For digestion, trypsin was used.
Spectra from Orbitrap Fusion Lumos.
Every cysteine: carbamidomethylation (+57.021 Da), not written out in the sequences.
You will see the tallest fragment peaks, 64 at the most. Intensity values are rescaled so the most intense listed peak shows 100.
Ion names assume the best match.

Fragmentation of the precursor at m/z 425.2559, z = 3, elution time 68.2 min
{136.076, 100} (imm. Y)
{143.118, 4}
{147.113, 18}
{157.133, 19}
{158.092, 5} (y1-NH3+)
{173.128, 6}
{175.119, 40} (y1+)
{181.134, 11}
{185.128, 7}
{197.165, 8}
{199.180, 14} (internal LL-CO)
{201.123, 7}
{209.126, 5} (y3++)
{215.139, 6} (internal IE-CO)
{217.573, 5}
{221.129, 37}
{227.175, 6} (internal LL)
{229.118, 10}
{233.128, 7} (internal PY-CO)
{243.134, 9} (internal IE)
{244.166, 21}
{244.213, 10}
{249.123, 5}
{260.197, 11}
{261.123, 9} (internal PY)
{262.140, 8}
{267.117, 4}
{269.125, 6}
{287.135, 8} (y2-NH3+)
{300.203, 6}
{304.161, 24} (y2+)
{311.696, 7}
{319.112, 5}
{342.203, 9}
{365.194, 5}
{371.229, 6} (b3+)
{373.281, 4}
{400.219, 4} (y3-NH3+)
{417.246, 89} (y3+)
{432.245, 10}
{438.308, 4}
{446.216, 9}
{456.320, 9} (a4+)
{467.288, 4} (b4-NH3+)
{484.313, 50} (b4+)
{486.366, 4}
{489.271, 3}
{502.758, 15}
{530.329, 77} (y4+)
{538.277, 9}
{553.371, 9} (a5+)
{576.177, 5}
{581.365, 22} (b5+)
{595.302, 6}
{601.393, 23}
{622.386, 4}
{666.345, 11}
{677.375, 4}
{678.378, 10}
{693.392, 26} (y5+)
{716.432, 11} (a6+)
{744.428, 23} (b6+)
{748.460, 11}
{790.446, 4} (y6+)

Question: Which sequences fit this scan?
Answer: KIELPYLLER - near certain, 99%

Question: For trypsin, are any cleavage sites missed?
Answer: 1 missed, following K1.